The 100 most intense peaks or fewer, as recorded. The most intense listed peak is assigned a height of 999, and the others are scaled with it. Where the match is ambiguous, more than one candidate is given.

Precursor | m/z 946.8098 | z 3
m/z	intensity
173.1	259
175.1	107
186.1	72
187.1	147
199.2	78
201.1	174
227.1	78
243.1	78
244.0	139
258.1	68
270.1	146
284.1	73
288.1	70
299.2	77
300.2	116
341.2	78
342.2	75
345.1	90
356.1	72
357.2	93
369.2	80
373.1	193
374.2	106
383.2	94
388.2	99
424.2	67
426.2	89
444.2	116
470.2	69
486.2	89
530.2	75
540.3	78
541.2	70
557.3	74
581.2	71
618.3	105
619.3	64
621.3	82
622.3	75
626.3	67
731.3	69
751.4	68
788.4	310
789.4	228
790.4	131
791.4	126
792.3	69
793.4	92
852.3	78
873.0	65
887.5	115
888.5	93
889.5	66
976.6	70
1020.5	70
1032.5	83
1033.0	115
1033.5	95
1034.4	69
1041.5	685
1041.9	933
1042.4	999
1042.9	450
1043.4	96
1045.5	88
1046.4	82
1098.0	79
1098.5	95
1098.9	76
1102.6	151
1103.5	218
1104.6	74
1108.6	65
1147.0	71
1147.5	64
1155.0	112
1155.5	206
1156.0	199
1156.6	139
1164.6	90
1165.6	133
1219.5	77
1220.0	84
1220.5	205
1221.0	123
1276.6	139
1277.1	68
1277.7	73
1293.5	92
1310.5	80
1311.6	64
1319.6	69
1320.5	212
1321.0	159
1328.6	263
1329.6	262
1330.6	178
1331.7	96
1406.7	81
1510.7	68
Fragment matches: 175.1 -> y1 +R | 388.2 -> y4 +AAA | 618.3 -> y6 +TE | 731.3 -> y7 +L | 788.4 -> y8 +G | 887.5 -> y9 +V | 444.2 -> y9++ | 1045.5 -> y11 +GT | 1102.6 -> y12 +G | 1328.6 -> y14 +PE | 1041.9 -> y21++ | 1098.5 -> y22++ +I | 1155.5 -> y23++ +N | 1220.0 -> y24++ +E | 1276.6 -> y25++ +L | 1319.6 -> y26++ +S | 201.1 -> b2 +SI | 288.1 -> b3 +S | 530.2 -> b5 +LE | 1510.7 -> b14 | 976.6 -> b19++ | 299.2 -> y3-H2O | 300.2 -> y3-NH3 | 1032.5 -> y21-H2O++ | 270.1 -> b3-H2O | 383.2 -> b4-H2O | 626.3 -> b6-H2O | 1108.6 -> b11-NH3 | 173.1 -> a2 | 1329.6 -> y14 iso1
Peptide candidates:
- SISLENIPTAVFSEPEGGTVGLTEAAAR plus a sodium ion in place of a proton (+21.982 Da), site not determined, 0.90
Protein: Glutathione reductase (Tery_4747, Q10VM1); Species: Trichodesmium erythraeum; Neutral mass: 2837.408 Da

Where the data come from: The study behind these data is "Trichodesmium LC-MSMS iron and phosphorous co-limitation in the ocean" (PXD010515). Organism: Trichodesmium erythraeum IMS101. Digestion protease: trypsin. Measured on Orbitrap Fusion. Fragment masses are of low resolution, good to about 0.5 m/z.